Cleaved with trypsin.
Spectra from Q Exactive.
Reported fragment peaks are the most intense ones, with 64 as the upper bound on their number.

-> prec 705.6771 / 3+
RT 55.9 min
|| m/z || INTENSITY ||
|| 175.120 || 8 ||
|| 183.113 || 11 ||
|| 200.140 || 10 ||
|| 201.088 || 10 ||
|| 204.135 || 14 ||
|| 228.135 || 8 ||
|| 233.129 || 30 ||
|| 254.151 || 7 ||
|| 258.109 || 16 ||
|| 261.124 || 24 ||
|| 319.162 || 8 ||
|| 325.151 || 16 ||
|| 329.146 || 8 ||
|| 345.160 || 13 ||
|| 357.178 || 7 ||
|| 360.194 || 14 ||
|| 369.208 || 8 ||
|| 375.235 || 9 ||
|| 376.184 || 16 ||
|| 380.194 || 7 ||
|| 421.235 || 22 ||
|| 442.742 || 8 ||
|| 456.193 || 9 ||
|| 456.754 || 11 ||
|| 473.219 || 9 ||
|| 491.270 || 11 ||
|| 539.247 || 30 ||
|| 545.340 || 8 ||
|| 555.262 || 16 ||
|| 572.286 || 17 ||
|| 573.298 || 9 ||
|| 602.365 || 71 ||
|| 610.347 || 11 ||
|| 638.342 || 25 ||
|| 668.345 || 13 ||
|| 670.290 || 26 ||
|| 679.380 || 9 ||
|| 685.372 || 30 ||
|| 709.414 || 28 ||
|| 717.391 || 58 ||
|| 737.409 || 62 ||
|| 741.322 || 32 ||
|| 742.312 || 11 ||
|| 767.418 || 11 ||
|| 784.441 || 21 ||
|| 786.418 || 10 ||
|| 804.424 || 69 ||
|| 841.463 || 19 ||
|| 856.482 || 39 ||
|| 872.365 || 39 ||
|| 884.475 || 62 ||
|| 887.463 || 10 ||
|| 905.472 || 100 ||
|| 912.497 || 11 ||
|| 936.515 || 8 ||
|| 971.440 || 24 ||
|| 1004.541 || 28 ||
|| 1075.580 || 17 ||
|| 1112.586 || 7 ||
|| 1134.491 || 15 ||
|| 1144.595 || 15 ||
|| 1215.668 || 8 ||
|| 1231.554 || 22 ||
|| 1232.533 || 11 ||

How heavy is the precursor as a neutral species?
The calculation (m/z − 1.00728) × 3 returns 2114.009 Da.

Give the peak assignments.
204.14 is y2; 319.16 is y3; 376.18 is y4; 539.25 is y5; 670.29 is y6; 741.32 is y7; 872.37 is y8; 971.44 is y9; 1134.49 is y10; 1231.55 is y11; 638.34 is b6; 737.41 is b7; 369.21 is b7(2+); 884.48 is b8; 442.74 is b8(2+); 491.27 is b9(2+); 1144.60 is b10; 261.12 is y5-H2O(2+); 610.35 is a6; 709.41 is a7; 856.48 is a8; 254.15 is PGV internal; 360.19 is PYV internal

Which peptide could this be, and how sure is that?
NNRPGVVFPYVMAMYGDGK (prob. 99%)
Further peaks fit a co-eluting peptide: QVNMVLVGAEAVTSNGGIISR, 3+, precursor 705.71. Ions: 175.12 is y1; 228.14 is b2; 375.24 is y3; 473.22 is b4; 545.34 is y5; 572.29 is b5; 602.37 is y6; 685.37 is b6; 784.44 is b7; 841.46 is b8; 912.50 is b9; 1112.59 is b11